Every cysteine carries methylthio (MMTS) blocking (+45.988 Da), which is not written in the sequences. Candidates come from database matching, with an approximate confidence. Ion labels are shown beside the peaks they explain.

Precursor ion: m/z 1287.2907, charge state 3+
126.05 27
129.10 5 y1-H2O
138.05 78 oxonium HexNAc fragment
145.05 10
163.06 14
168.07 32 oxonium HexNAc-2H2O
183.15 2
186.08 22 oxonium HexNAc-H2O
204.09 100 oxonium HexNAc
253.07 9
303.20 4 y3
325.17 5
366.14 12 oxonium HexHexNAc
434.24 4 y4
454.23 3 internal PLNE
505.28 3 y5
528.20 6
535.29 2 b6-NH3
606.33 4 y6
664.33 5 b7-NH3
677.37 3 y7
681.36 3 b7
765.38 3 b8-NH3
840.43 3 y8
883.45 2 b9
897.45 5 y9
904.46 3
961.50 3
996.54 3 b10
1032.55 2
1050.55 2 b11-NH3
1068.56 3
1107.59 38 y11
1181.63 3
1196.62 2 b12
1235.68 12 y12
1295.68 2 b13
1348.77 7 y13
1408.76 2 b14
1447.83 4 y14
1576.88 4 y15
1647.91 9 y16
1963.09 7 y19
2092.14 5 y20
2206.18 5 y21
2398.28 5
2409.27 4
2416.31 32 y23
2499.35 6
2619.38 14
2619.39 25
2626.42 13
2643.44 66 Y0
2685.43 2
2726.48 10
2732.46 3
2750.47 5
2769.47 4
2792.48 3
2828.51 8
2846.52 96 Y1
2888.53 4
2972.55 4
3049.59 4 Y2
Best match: GGLPLN(HexNAc2Hex5)ETTIAEVLKPLGYATAMVGK
Posterior probability: 90%
Chemical formula: C165H275N31O71S
Monoisotopic mass: 3858.8582 Da
Precursor error: -2.1 ppm
Precursor neutral mass: 3858.850 Da
Residues the ladder does not order: G1-L3, P4-L5, P16-L17, V24-K26

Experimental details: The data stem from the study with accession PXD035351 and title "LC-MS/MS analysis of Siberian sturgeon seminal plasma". Species of origin: Acipenser baerii. Experimental condition: material: seminal plasma; treatment: LH-RH injection. Proteins were proteolysed with trypsin. The data come from Orbitrap Exploris 480.